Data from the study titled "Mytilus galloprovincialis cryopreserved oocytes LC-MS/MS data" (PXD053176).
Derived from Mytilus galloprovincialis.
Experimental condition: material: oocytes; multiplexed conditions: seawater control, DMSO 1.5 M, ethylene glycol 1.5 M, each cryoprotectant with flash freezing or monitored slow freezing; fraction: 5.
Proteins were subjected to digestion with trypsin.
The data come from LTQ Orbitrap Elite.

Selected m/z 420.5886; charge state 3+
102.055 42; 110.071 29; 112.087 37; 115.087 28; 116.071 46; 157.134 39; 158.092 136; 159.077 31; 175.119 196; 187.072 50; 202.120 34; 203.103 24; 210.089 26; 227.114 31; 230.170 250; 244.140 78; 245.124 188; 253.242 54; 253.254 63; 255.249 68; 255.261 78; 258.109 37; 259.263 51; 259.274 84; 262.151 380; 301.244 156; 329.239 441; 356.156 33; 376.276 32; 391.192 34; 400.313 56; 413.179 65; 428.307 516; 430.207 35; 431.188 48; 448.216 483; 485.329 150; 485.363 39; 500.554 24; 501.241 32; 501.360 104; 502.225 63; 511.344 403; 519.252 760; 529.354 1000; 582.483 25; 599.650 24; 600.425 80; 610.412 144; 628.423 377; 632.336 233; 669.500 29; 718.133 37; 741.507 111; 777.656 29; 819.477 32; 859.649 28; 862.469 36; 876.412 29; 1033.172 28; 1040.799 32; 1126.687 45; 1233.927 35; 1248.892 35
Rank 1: (+229.16)-VVTVIAGESR (confidence 99%)
Modifications: a TMT 6/10/11-plex tag on the N-terminus
Monoisotopic mass: 1258.7448 Da
Mass error: -0.7 ppm
Bonds covered: 9 of 9
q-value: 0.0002
Protein match: Vitellogenin (MGAL_10B083961, A0A8B6F3S5)
Protein's organism: Mytilus galloprovincialis
Neutral mass: 1258.744 Da
Residues whose order the peaks leave open: none
Matched peaks:
b(3)	529.35
y(5)	519.25
b(2)	428.31
y(4)	448.22
b(1)	329.24
b(3)-H2O	511.34
y(2)	262.15
b(4)	628.42
cleaved tag	230.17
y(6)	632.34
y(1)	175.12
y(2)-NH3	245.12
a(1)	301.24
b(4)-H2O	610.41
y(1)-NH3	158.09
b(5)	741.51
a(3)	501.36
a(4)	600.43
y(2)-H2O	244.14
y(5)-NH3	502.23
a(2)	400.31
GE internal	187.07
y(4)-NH3	431.19
imm(E)	102.06
AGE internal	258.11
imm(R-NH3)	112.09
y(4)-H2O	430.21
y(3)	391.19
y(5)-H2O	501.24
GE-CO internal	159.08